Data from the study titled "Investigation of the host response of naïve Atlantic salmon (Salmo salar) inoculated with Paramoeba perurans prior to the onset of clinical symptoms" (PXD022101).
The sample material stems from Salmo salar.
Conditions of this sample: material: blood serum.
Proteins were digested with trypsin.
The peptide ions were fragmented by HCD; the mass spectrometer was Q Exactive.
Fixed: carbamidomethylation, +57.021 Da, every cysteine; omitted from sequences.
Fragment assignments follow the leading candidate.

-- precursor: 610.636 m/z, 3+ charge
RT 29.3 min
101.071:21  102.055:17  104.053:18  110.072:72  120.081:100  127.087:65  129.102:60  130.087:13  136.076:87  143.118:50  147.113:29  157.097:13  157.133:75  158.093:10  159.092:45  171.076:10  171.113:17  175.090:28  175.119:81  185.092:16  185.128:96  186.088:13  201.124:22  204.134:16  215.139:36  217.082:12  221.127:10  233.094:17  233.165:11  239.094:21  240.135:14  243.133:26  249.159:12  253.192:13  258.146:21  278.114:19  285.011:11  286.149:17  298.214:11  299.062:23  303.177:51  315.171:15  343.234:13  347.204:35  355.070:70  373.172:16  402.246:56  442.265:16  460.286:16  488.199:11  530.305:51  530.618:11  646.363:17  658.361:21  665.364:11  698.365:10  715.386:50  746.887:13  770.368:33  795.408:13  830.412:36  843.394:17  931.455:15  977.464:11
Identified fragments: 175.119 y1 +R; 303.177 y2 +Q; 402.246 y3 +V; 530.305 y4 +Q; 658.361 y5 +Q; 715.386 y6 +G; 830.412 y7 +D; 931.455 y8 +T; 185.128 b2 +LA; 298.214 b3 +I; 442.265 b5 +SG; 158.093 y1-NH3; 286.149 y2-NH3; 157.133 a2; 240.135 ISG-H2O internal; 258.146 ISG internal; 373.172 SGLD internal; 101.071 Q immonium
Sequence: LAISGLDDNTDGQQVQR
ID confidence: confident, 99%
Alternatives: n/a
Mods: none
Calculated mass: 1828.8915 Da
Backbone bonds with an ion: 11 of 16
Species: Salmo salar
Neutral mass: 1828.886 Da
Order not shown by the fragments: L1-A2, S4-G5, L6-N9